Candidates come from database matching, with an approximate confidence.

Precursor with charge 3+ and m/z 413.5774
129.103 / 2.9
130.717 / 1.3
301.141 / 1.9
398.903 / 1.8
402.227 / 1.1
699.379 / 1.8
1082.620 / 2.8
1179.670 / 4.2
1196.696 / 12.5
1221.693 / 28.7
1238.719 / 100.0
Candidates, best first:
1) RRARPPTAGTR: tentative, 60%
2) none of these: tentative, 40%
Precursor neutral mass: 1237.710 Da
Peak assignments:
699.379	y7
1082.620	y10
1238.719	precursor

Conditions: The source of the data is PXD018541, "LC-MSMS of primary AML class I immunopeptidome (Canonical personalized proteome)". The sample comes from Homo sapiens. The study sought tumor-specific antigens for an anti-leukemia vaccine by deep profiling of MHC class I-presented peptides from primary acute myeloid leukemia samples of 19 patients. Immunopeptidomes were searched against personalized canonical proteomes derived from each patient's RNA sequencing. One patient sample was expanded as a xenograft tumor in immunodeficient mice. Sample details: material: xenograft tumor from NSG mouse; clinical group: acute myeloid leukemia; extract: MHC class I peptides. The samples were not digested with a protease. Data were collected on Q Exactive HF.